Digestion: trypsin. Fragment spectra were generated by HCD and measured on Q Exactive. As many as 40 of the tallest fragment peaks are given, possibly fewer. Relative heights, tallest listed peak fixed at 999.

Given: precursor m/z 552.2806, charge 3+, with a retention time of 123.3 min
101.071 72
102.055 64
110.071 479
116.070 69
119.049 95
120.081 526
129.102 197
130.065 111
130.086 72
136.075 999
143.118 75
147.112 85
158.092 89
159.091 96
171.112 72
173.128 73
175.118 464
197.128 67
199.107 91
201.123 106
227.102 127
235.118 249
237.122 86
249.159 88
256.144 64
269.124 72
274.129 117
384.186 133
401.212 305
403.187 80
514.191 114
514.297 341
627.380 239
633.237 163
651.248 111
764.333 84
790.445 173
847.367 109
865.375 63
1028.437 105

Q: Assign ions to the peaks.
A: y1 175.118, y3 401.212, y4 514.297, y5 627.380, y6 790.445, b2 235.118, b5 651.248, b6 764.333, b7 865.375, b8 1028.437, y1-NH3 158.092, y3-NH3 384.186, b3-H2O 403.187, b5-H2O 633.237, b7-H2O 847.367, internal-PE-CO 199.107, internal-PE 227.102, internal-PWDD 514.191, imm(E) 102.055, imm(H) 110.071, imm(Y) 136.075, imm(W) 159.091

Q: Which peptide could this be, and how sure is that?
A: HPWDDITYILPER
Assignment confidence: 99%

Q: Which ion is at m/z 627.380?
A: The identity of the m/z 627.380 peak is y5: the last 5 residues (ILPER), charge 1+.

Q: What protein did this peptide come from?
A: ATP-citrate synthase (Bm1778, A0A0J9Y927), residues 1094 to 1106 (other genes whose proteins hold it: 1).

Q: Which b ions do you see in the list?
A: b2, b5, b6, b7 and b8.

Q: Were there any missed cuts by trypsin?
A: Count: 0.